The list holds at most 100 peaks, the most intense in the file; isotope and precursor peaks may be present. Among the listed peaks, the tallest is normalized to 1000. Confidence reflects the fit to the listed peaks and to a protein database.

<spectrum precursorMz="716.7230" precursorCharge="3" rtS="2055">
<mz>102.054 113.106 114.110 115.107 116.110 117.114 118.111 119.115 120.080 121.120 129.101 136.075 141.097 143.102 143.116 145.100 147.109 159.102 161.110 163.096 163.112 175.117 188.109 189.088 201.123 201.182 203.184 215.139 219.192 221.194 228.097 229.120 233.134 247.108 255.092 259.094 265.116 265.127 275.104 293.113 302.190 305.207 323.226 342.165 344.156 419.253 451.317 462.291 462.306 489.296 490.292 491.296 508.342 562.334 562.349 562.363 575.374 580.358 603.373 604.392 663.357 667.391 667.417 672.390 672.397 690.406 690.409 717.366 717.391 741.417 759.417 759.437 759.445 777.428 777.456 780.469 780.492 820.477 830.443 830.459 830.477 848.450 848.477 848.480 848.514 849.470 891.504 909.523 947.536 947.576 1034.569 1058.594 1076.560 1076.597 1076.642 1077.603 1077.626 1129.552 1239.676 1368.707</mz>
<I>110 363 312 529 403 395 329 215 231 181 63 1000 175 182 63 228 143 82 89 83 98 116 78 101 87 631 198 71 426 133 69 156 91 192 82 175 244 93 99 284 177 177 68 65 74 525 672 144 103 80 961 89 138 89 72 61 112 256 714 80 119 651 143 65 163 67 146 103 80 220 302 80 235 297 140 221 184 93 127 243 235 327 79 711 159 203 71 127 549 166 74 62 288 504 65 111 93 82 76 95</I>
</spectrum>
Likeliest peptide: [+304.2054]-NAISSAVEYELSEK[+304.2054], 99%
Mods: an iTRAQ 8-plex tag on the N-terminus and an iTRAQ 8-plex tag on K14; Chemical formula: C80[13C]14H154N22[15N]2O32; Explained intensity: 56%; Bond coverage: 13 of 13; Source protein: Calcium-transporting ATPase (Ahy_A03g015502, A0A445E0J4); Location: 80-93
Marked peaks:
451.32 y1
580.36 y2
667.39 y3
780.47 y4
909.52 y5
419.25 b1
490.29 b2
603.37 b3
690.41 b4
777.43 b5
848.48 b6
947.54 b7
1076.60 b8
1239.68 b9
1368.71 b10
562.35 y2-18
891.50 y5-18
672.40 b4-18
759.44 b5-18
830.46 b6-18
1058.59 b8-18
462.29 a2
575.37 a3
820.48 a6
201.12 int IS
229.12 int VE
265.12 int EY-28
275.10 int EY-18
293.11 int EY
102.05 immonium E
136.08 immonium Y
113.11 reporter
114.11 reporter
115.11 reporter
116.11 reporter
117.11 reporter
118.11 reporter
119.12 reporter
121.12 reporter
491.30 b2 iso1
1077.60 b8 iso1

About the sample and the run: The specimen is from Arachis hypogaea. Experimental condition: run type: fraction series; material: shell; extract: high-pH reversed-phase peptide fraction; itraq channels: mixed treatment conditions. Digestion enzyme: trypsin. Data were collected on TripleTOF 5600.